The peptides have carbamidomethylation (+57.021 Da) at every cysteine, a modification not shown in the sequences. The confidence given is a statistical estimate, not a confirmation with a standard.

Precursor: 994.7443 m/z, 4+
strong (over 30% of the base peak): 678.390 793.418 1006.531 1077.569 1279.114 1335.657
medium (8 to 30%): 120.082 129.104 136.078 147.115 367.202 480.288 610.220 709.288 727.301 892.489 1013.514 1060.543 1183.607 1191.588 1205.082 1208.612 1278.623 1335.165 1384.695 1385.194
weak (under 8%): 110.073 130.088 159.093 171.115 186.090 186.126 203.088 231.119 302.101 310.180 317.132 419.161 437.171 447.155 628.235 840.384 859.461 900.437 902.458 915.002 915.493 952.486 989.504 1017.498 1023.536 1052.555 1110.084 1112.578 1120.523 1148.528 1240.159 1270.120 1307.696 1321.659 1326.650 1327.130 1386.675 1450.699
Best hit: EGDYYVLNGSKMWISSAEHAGLFLVMANVDPTIGYK
How sure: 90%
Molecular formula: C181H271N43O54S2
Theoretical neutral mass: 3974.9223 Da
Precursor mass error: +6.5 ppm
Explained intensity: 83%
Observed mass: 3974.948 Da
Ions assigned: H immonium at 110.07, F immonium at 120.08, y1-H2O at 129.10, y1-NH3 at 130.09, Y immonium at 136.08, y1 at 147.12, W immonium at 159.09, internal-GL at 171.12, internal-AN at 186.09, internal-MA at 203.09, internal-VM at 231.12, b3 at 302.10, y2 at 310.18, internal-MAN at 317.13, y3 at 367.20, b4-H2O at 447.16, y4 at 480.29, b5-H2O at 610.22, b5 at 628.24, y6 at 678.39, b6-H2O at 709.29, b6 at 727.30, y7 at 793.42, b7 at 840.38, y8 at 892.49, y9-NH3 at 989.50, y9 at 1006.53, y10-NH3 at 1060.54, y10 at 1077.57, b21++ at 1148.53, y11-NH3 at 1191.59, b22++ at 1205.08, y11 at 1208.61, b23++ at 1278.62, b23++ 13C at 1279.11, b24-NH3++ at 1326.65, b24++ at 1335.17, b24++ 13C at 1335.66, b25++ at 1384.70, b25++ 13C at 1385.19

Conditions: Origin (species): Homo sapiens. The digesting enzyme was trypsin. The peptide ions were fragmented by HCD.